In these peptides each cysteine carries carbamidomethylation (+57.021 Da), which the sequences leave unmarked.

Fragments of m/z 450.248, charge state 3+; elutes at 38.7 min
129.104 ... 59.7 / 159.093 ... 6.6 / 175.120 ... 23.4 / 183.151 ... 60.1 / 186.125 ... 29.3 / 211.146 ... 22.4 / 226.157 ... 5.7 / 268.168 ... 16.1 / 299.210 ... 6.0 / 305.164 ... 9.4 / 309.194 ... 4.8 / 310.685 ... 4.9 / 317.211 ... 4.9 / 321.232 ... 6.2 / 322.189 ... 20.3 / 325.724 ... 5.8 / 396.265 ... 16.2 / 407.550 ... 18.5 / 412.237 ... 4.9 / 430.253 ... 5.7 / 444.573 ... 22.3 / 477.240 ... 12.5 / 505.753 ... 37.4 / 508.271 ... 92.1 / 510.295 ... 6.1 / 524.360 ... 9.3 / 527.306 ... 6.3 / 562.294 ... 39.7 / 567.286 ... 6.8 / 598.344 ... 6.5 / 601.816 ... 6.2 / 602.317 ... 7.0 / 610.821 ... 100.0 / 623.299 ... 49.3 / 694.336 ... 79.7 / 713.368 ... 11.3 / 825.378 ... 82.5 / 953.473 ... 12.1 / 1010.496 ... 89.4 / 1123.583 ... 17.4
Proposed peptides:
* KPLGKMADWFR	very strong, 99%
Modifications: none; Chemical formula: C63H97N17O14S; Monoisotopic mass: 1347.7122 Da; Backbone bonds with an ion: 10 of 10; Source protein: Toll/interleukin-1 receptor domain-containing adapter protein (TIRAP, P58753); Protein positions: 16-26; Organism: Homo sapiens; Precursor neutral mass: 1347.722 Da; Stretches of unproven order: none
Identified fragments:
| m/z | ion |
|---|---|
| 159.093 | imm(W) |
| 175.120 | y1 |
| 183.151 | int. PL-CO |
| 186.125 | int. GK |
| 211.146 | int. PL |
| 226.157 | b2 |
| 268.168 | int. PLG |
| 299.210 | int. LGK |
| 305.164 | y2-NH3 |
| 321.232 | b3-H2O |
| 322.189 | y2 |
| 396.265 | b4 |
| 407.550 | y10^3 |
| 430.253 | int. LGKM |
| 444.573 | parent-NH3^3 |
| 477.240 | y7^2 |
| 505.753 | y8^2 |
| 508.271 | y3 |
| 524.360 | b5 |
| 527.306 | int. PLGKM |
| 562.294 | y9^2 |
| 598.344 | int. PLGKMA |
| 601.816 | y10-H2O^2 |
| 602.317 | y10-H2O^2 isotope |
| 610.821 | y10^2 |
| 623.299 | y4 |
| 694.336 | y5 |
| 825.378 | y6 |
| 953.473 | y7 |
| 1010.496 | y8 |
| 1123.583 | y9 |

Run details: The sample material stems from Homo sapiens. Proteins were subjected to digestion with trypsin. Precursors were fragmented using HCD.